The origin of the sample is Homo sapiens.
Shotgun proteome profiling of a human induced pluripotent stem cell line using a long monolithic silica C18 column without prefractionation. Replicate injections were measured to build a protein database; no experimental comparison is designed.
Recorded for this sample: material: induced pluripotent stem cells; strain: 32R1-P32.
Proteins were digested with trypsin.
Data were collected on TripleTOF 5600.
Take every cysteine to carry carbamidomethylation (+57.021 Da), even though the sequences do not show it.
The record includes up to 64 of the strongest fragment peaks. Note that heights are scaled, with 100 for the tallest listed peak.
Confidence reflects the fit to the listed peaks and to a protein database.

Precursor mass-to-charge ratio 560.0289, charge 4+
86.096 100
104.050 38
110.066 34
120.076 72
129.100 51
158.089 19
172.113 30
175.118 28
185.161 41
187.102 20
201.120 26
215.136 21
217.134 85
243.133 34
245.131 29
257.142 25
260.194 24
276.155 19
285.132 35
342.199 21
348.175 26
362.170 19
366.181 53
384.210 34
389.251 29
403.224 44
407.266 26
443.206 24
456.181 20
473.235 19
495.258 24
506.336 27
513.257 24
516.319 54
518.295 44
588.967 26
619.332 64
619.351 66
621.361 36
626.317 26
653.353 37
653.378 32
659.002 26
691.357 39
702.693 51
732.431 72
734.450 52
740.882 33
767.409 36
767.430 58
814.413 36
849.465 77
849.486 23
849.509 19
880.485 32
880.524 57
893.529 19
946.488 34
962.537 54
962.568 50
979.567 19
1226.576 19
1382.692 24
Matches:
* MLEVHFVGDDDVLNHILDR (0.99)
Mods: none
Formula: C98H153N27O31S
Calculated monoisotopic mass: 2236.0947 Da
Mass error: -3.6 ppm
Matched intensity: 31%
Bond coverage: 12 of 18
Source protein: Origin recognition complex subunit 2 (ORC2, Q13416)
Species: Homo sapiens
Peaks accounted for:
86.096 100 Imm-L/I
104.050 38 unassigned
110.066 34 unassigned
120.076 72 unassigned
129.100 51 unassigned
158.089 19 unassigned
172.113 30 unassigned
175.118 28 y(1)
185.161 41 unassigned
187.102 20 unassigned
201.120 26 unassigned
215.136 21 unassigned
217.134 85 a(2)
243.133 34 unassigned
245.131 29 b(2)
257.142 25 unassigned
260.194 24 unassigned
276.155 19 unassigned
285.132 35 unassigned
342.199 21 int LEV
348.175 26 unassigned
362.170 19 unassigned
366.181 53 unassigned
384.210 34 y(6)++
389.251 29 unassigned
403.224 44 y(3)
407.266 26 unassigned
443.206 24 unassigned
456.181 20 unassigned
473.235 19 b(4)
495.258 24 unassigned
506.336 27 unassigned
513.257 24 unassigned
516.319 54 y(4)
518.295 44 unassigned
588.967 26 y(15)+++
619.332 64 unassigned
619.351 66 unassigned
621.361 36 unassigned
626.317 26 unassigned
653.353 37 unassigned
653.378 32 y(5)
659.002 26 unassigned
691.357 39 unassigned
702.693 51 y(18)+++
732.431 72 unassigned
734.450 52 unassigned
740.882 33 y(13)++
767.409 36 y(6)
767.430 58 unassigned
814.413 36 y(14)++
849.465 77 unassigned
849.486 23 unassigned
849.509 19 unassigned
880.485 32 y(7)
880.524 57 unassigned
893.529 19 unassigned
946.488 34 unassigned
962.537 54 y(8)-NH3
962.568 50 unassigned
979.567 19 y(8)
1226.576 19 unassigned
1382.692 24 unassigned